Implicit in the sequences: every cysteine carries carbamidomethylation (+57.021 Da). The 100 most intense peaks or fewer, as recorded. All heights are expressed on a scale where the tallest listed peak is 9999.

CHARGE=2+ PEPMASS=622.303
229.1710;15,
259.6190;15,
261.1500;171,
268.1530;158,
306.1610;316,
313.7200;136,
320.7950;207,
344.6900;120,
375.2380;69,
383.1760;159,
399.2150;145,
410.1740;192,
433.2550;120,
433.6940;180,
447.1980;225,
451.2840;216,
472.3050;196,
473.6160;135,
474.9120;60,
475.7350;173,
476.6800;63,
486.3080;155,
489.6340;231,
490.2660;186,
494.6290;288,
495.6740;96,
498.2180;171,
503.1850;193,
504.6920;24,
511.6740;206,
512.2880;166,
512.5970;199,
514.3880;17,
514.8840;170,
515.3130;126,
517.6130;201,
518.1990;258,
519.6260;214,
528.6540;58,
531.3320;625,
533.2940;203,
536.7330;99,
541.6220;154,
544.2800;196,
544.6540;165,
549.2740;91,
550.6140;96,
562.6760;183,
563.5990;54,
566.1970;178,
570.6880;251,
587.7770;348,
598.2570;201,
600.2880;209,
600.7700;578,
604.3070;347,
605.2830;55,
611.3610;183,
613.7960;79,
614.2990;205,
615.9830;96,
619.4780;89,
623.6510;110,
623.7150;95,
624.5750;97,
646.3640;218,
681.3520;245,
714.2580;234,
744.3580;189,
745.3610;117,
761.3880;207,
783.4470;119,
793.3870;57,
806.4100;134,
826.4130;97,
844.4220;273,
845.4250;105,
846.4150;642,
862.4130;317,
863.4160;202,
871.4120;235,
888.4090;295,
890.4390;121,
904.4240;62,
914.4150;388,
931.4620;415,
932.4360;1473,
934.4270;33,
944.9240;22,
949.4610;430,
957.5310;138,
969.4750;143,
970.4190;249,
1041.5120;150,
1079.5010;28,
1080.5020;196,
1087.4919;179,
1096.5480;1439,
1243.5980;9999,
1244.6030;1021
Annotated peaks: 531.33: y4; 598.26: b5; 613.80: precursor-NH3 2+; 646.36: y5; 744.36: y6-NH3; 745.36: y6-NH3 M+1; 761.39: y6; 844.42: y7-H2O; 845.43: y7-H2O M+1; 931.46: y8-H2O; 932.44: y8-NH3; 949.46: y8; 1079.50: y9-NH3; 1096.55: y9; 1243.60: precursor; 1244.60: precursor M+1
Sequence: FFSTDDVRTR 98%
Mods: none | Backbone bonds with an ion: 5 of 9 | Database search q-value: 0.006 | Protein match: Fibroin 2B (A0A8K1SRF9) | Precursor neutral mass: 1242.591 Da | Residues the ladder does not order: S3-T4, V7-R10

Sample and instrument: The protein sample was treated with trypsin for digestion. The spectra were recorded on timsTOF Pro.